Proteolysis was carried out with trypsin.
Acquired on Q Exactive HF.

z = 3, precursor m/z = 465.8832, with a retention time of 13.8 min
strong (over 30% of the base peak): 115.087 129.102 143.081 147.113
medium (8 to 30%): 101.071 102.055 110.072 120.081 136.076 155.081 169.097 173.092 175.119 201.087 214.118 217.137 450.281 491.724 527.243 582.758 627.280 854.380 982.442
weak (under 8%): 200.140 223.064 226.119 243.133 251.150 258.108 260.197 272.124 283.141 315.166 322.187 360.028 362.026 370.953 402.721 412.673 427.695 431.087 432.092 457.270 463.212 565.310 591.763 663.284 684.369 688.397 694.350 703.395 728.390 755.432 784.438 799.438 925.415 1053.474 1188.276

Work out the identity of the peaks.
immonium E	102.055
a2	115.087
immonium F	120.081
b2	143.081
int(AE-CO)	173.092
y1	175.119
int(AE)	201.087
b3	214.118
int(EAG)	258.108
int(AAE)	272.124
y2	322.187
y6^2	427.695
y3	450.281
y7^2	463.212
y8^2	491.724
y9^2	527.243
y4	565.310
y10-H2O^2	582.758
y10^2	591.763
y11^2	627.280
y5	694.350
y6	854.380
y7	925.415
y8	982.442
y9	1053.474

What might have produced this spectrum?
- AAAEAGAC[Carbamidomethyl]EDKFR (prob. 99%)

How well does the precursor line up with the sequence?
Expected m/z 465.8822; deviation +2.1 ppm.

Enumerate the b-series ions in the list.
b2 and b3.

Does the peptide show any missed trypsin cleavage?
1 (after K11).